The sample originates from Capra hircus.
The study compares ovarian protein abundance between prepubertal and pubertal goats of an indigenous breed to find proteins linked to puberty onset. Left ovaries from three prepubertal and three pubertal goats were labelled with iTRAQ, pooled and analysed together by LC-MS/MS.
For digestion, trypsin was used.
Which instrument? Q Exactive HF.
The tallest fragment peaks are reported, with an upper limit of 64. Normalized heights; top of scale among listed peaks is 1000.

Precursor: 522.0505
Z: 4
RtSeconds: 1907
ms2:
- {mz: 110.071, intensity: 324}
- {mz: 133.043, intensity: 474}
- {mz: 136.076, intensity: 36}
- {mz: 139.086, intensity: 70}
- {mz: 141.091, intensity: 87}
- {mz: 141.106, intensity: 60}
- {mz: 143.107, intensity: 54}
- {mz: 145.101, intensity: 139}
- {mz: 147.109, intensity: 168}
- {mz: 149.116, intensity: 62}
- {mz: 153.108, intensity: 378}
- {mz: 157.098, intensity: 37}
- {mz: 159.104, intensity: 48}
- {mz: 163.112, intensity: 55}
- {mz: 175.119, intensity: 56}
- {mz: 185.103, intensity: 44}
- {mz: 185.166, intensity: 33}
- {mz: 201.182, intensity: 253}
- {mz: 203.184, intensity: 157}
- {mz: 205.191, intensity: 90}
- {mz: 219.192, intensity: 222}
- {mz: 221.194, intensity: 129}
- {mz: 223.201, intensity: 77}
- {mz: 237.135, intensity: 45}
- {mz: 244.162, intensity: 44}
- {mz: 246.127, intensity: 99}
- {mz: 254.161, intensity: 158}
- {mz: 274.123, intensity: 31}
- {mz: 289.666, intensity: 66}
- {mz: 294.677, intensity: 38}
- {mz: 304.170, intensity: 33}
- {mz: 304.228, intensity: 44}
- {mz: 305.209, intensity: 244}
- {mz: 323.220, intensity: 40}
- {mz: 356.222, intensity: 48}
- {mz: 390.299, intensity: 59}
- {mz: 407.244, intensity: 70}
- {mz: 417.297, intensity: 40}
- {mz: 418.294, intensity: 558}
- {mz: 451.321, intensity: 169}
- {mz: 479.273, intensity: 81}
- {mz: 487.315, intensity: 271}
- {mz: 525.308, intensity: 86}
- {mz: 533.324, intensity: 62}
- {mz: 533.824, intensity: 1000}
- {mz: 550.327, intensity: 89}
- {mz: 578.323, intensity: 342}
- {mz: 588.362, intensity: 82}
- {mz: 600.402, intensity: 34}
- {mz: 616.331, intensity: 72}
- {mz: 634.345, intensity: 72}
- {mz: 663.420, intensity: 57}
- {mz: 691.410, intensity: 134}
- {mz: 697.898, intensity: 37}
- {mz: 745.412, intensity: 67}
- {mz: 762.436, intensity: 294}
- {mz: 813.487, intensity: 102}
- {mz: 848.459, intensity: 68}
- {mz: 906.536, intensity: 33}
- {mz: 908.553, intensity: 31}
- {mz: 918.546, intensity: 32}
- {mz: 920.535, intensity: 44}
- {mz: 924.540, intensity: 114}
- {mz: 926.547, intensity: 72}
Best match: [iTRAQ8plex]-IC[Carbamidomethyl]LVNDPRPQHK[iTRAQ8plex]
Confidence: confident
Mods: an iTRAQ 8-plex tag on the N-terminus, carbamidomethylation on C2 and an iTRAQ 8-plex tag on K12
Calculated monoisotopic mass: 2084.1774 Da
Precursor mass error: -2.2 ppm
Matched intensity: 49%
Backbone bonds with an ion: 6 of 11
Peak identities: imm. H 110.071, imm. C(cam) 133.043, intact tag 305.209, y6+++ 356.222, a1+ 390.299, y4++ 407.244, b1+ 418.294, y1+ 451.321, internal-PRPQ 479.273, y6-NH3++ 525.308, y6++ 533.824, a2+ 550.327, b2+ 578.323, internal-PRPQH 616.331, a3+ 663.420, b3+ 691.410, y9++ 697.898, y4+ 813.487